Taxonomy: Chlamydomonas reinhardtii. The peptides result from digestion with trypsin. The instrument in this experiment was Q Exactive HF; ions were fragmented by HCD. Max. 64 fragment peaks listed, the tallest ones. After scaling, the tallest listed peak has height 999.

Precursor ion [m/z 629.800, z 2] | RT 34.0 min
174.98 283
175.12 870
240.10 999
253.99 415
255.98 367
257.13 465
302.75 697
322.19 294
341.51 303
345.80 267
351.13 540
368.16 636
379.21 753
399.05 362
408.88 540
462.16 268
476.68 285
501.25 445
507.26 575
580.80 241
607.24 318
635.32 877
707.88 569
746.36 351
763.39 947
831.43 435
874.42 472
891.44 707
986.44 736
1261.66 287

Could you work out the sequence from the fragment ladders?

With a charge of 2+, the precursor at m/z 629.800 amounts to 1257.585 Da as a neutral molecule.

y series, reading in from the C-terminus, initial value water plus a proton (19.018):
y1 175.12: +156.10 = R
y2 322.19: +147.07 = F
y3 379.21: +57.02 = G
y4 507.26: +128.05 = Q
y5 635.32: +128.06 = Q
y6 763.39: +128.07 = Q
y7 891.44: +128.05 = Q
Difference between MH+ and the last y ion: 367.15 = a gap (residues unknown)

b ladder, read from the N-terminal end, beginning with a proton (1.007):
b(n) 240.10: +239.09 = a gap (residues unknown)
b(n) 368.16: +128.06 = Q

Putting the steps together: <gap 239.09>QQQQQGFR. This is not a full sequence.

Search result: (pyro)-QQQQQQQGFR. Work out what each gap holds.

The gap of 239.09 is (pyro)-QQ, calculated 239.091.
Peptide mass: 1257.585 Da (calculated).

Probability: 0.99
Peak assignments: 175.12 y1, 322.19 y2, 379.21 y3, 507.26 y4, 635.32 y5, 763.39 y6, 891.44 y7, 240.10 b2, 368.16 b3, 746.36 y6-NH3, 874.42 y7-NH3, 351.13 b3-NH3, 607.24 b5-NH3, 257.13 internal QQ